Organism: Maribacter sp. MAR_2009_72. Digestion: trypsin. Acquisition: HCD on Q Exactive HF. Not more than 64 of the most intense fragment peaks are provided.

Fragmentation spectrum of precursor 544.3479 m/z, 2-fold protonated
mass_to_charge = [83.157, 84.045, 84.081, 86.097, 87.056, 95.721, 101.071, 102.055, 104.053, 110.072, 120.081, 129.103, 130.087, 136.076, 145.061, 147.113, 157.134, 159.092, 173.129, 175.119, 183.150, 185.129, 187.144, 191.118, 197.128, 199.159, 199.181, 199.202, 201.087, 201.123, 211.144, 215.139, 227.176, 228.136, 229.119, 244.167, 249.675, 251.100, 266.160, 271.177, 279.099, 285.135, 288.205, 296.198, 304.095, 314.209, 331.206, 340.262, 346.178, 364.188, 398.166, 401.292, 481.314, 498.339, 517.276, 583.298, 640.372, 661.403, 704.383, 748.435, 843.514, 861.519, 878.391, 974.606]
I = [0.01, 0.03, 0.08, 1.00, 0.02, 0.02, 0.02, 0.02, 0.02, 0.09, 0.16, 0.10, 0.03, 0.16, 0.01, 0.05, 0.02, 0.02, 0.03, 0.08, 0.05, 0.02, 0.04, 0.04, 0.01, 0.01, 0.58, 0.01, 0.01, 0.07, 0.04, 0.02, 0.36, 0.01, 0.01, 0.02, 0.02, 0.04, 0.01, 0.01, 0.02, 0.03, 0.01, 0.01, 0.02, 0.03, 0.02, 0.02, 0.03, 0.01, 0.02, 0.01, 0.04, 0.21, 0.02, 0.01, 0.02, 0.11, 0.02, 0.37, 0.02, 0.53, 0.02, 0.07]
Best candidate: ILLSYPLIR
P(correct): 70%
Could also be: ILLSYPIIR, probability 25%
Fragment assignments (top candidate): 86.097 immonium L/I, 136.076 immonium Y, 173.129 internal LS-CO, 175.119 y1, 183.150 internal PL-CO, 199.181 a2, 201.123 internal LS, 211.144 internal PL, 227.176 b2, 249.675 y4++, 271.177 y2-NH3, 288.205 y2, 296.198 internal LLS-H2O, 314.209 internal LLS, 331.206 y5++, 340.262 b3, 346.178 internal LSY-H2O, 364.188 internal LSY, 401.292 y3, 481.314 y4-NH3, 498.339 y4, 661.403 y5, 748.435 y6, 843.514 y7-H2O, 861.519 y7, 974.606 y8